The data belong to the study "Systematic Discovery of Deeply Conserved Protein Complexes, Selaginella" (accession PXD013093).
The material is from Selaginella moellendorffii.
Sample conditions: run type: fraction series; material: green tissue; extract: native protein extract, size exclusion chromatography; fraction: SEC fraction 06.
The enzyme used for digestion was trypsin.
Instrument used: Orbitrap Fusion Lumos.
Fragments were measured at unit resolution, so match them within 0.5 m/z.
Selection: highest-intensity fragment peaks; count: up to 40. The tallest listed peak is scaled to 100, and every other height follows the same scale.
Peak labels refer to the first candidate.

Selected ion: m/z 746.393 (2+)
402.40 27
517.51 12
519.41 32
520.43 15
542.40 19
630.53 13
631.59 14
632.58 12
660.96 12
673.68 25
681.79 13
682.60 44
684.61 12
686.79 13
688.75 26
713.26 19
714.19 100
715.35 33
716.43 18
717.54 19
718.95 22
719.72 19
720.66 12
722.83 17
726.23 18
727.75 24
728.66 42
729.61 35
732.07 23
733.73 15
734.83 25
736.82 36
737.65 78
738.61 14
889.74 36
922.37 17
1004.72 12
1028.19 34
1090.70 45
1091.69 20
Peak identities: [(402.40, "y3 +VRK"), (517.51, "y4 +D"), (889.74, "y7 +KED"), (1004.72, "y8 +D"), (1090.70, "b9"), (673.68, "b11^2+ +VR"), (737.65, "prec-18^2+"), (1091.69, "b9 isotope")]
Best hit: LFNLDKEDDVRK, very high, 99%
Mods: none | Theoretical neutral mass: 1490.7729 Da | Share of listed intensity explained: 25% | Bond coverage: 5 of 11 | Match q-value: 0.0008 | Observed mass: 1490.771 Da | Stretches of unproven order: L1-L4, K6-D8, V10-R11